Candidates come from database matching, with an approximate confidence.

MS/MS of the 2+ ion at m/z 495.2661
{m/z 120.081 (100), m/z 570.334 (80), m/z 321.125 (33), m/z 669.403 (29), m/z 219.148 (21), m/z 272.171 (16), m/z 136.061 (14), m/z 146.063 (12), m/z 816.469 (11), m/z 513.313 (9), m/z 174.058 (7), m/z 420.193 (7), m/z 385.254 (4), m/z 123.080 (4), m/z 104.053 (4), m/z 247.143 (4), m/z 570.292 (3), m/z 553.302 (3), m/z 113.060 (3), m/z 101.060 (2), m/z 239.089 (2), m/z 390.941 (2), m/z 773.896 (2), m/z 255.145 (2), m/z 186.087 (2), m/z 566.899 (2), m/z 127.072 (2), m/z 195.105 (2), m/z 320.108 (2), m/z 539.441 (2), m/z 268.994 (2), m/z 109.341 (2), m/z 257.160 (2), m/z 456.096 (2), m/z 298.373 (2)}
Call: (+42.01)-MFVGQIPR (prob. 99%)
Molecular formula: C45H72N12O11S
Theoretical neutral mass: 988.5164 Da
Error: +1.2 ppm
Matched intensity: 88%
Protein match: CUGBP Elav-like family member 2 (CELF2, O95319)
Position in protein: 42-49
Protein's organism: Homo sapiens
Fragment annotation: 104.053 (imm(M)), 120.081 (imm(F)), 146.063 (a(1)), 174.058 (b(1)), 186.087 (int. GQ), 219.148 (int. FV-CO), 247.143 (int. FV), 255.145 (y(2)-NH3), 257.160 (y(4) 2+), 272.171 (y(2)), 321.125 (b(2)), 385.254 (y(3)), 420.193 (b(3)), 513.313 (y(4)), 553.302 (y(5)-NH3), 570.334 (y(5)), 669.403 (y(6)), 816.469 (y(7))

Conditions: Species: Homo sapiens. Sample conditions: strain: K562; material: nuclei; treatment: UV crosslinking; dose: 0.4 J/cm2 UVC; extract: serial poly(A) RNA interactome capture; method: nanoLC-MS/MS Q Exactive Plus, data-dependent; fraction: strong anion exchange pH 8. The protease used was trypsin. MS2 fragmentation method: HCD.